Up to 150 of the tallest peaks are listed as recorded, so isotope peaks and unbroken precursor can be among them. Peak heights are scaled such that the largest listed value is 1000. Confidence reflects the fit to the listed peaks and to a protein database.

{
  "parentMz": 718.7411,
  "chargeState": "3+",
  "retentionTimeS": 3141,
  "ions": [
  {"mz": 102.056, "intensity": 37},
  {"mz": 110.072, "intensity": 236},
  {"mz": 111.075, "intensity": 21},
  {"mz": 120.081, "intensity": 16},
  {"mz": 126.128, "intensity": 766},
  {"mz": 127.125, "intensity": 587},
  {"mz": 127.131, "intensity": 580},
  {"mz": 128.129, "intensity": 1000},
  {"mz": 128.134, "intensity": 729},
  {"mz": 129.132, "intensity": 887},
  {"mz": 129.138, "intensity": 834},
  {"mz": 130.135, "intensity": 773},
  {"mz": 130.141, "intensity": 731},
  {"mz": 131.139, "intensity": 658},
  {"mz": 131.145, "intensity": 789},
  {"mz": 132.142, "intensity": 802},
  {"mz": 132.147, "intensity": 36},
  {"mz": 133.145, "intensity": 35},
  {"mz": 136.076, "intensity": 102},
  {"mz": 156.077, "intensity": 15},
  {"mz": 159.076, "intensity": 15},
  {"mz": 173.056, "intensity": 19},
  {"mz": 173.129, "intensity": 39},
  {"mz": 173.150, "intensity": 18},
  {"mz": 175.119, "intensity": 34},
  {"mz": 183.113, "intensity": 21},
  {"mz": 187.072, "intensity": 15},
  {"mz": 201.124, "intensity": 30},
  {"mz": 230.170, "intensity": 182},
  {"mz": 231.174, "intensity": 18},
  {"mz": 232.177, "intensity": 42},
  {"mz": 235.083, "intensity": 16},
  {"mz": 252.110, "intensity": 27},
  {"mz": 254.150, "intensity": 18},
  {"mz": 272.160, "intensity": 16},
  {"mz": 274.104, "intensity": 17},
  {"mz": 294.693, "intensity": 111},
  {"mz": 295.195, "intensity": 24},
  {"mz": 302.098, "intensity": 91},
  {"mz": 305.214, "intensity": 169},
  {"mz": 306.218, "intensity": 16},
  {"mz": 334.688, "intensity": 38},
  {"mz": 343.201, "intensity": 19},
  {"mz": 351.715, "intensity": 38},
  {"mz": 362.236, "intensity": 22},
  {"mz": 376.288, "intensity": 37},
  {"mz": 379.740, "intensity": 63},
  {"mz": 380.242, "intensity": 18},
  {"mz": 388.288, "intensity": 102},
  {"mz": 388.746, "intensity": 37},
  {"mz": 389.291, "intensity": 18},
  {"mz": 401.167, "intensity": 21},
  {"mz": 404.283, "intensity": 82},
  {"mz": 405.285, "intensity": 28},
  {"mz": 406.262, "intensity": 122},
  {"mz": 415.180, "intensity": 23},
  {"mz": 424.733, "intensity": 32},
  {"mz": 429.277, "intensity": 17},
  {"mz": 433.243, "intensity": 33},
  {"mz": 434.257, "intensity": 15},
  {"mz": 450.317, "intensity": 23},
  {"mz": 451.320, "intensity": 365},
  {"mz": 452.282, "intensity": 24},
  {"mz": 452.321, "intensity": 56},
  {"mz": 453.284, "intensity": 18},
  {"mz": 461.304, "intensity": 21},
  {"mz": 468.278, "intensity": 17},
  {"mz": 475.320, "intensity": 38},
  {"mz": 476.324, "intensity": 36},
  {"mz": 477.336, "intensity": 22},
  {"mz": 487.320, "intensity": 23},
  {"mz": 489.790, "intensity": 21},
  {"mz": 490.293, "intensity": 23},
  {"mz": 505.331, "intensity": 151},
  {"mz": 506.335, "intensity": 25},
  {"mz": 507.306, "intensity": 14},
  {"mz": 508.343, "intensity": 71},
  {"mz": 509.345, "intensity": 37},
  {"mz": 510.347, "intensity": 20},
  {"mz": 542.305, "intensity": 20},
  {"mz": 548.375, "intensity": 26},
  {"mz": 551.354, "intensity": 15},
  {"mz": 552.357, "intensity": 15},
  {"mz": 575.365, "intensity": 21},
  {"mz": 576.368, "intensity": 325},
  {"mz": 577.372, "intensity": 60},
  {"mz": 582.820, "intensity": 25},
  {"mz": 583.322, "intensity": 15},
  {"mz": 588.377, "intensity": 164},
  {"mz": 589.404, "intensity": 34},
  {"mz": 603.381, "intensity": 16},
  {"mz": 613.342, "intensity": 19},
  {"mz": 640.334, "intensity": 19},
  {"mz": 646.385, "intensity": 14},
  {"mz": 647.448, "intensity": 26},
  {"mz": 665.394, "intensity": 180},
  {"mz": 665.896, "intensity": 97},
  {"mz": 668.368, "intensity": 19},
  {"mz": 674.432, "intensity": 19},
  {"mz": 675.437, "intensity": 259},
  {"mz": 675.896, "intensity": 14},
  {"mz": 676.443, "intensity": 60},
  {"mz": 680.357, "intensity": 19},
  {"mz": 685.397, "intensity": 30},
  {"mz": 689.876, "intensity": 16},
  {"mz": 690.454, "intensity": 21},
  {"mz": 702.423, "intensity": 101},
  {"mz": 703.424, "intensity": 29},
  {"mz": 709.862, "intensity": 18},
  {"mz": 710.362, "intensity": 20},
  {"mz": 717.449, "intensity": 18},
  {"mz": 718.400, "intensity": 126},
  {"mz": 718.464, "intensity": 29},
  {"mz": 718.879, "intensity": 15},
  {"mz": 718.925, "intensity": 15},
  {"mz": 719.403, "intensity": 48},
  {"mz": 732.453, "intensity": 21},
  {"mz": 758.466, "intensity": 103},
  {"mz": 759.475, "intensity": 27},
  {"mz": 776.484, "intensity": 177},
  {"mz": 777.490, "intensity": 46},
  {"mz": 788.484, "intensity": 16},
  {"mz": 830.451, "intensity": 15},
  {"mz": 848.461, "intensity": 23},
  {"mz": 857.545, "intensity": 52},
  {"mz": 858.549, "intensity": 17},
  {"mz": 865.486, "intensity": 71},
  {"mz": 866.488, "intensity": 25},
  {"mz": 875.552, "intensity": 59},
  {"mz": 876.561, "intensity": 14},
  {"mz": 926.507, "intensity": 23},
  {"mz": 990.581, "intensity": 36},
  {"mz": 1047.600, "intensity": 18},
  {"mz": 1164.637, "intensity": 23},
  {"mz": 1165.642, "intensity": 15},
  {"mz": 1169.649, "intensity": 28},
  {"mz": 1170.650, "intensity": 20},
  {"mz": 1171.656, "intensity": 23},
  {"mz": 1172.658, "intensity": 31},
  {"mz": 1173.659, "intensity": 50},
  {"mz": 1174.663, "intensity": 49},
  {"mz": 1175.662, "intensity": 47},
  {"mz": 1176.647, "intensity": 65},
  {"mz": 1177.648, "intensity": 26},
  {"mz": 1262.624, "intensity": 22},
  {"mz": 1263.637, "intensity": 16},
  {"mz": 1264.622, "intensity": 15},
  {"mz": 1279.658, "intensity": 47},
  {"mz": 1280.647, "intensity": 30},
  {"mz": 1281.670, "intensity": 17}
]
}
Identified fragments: y1 at 451.320, y2 at 588.377, y2²⁺ at 294.693, y3 at 702.423, y3²⁺ at 351.715, y4 at 865.486, y4²⁺ at 433.243, y5²⁺ at 489.790, y7 at 1164.637, y7²⁺ at 582.820, y8 at 1279.658, y8²⁺ at 640.334, b1 at 406.262, b2 at 505.331, b3 at 576.368, b4 at 675.437, b5 at 776.484, b6 at 875.552, b7 at 990.581, b8 at 1047.600, b9 at 1176.647, y3-NH3 at 685.397, y3-NH3²⁺ at 343.201, y4-NH3 at 848.461, y4-NH3²⁺ at 424.733, y8-NH3 at 1262.624, b2-H2O at 487.320, b6-H2O at 857.545, a2 at 477.336, a3 at 548.375, int. GE-CO at 159.076, int. N[+0.9840]G at 173.056, int. VT-CO at 173.129, int. VT-H2O at 183.113, int. GE at 187.072, int. VT at 201.124, int. NH at 252.110, int. AVT-H2O at 254.150, int. AVT at 272.160, int. N[+0.9840]GE at 302.098, int. VN[+0.9840]GE at 401.167, int. N[+0.9840]GEI at 415.180, Imm-E at 102.056, Imm-H at 110.072, Imm-Y at 136.076, tag ion at 305.214, reporter ion at 126.128, reporter ion at 127.125, reporter ion at 127.131, reporter ion at 128.129, reporter ion at 128.134, reporter ion at 129.132, reporter ion at 129.138, reporter ion at 130.135, reporter ion at 130.141, reporter ion at 131.139, reporter ion at 131.145, reporter ion at 132.142, reporter ion at 132.147, reporter ion at 133.145, Imm-H iso1 at 111.075, y2²⁺ iso1 at 295.195, tag ion iso1 at 306.218, y1 iso1 at 452.321, y5²⁺ iso1 at 490.293, b2 iso1 at 506.335, b3 iso1 at 577.372, y7²⁺ iso1 at 583.322, b4 iso1 at 676.443, y3 iso1 at 703.424, b5 iso1 at 777.490, b6-H2O iso1 at 858.549, y4 iso1 at 866.488, b6 iso1 at 876.561, y7 iso1 at 1165.642, b9 iso1 at 1177.648, y8-NH3 iso1 at 1263.637
Proposed peptide: [+304.2071]-TVAVTVN[+0.9840]GEIYNHK[+304.2071] (99%)
Elemental formula: C84[13C]14H158N20[15N]4O29
Mass error: +1.7 ppm
Backbone bonds with an ion: 13 of 13
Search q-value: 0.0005
Precursor neutral mass: 2153.201 Da

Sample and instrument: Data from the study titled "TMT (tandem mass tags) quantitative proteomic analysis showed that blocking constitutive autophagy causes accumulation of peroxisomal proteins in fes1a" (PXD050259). Organism of origin: Arabidopsis thaliana. Recorded for this sample: material: seedlings; medium: MS solid medium. The peptides result from digestion with trypsin. Which instrument and fragmentation? Q Exactive HF and HCD.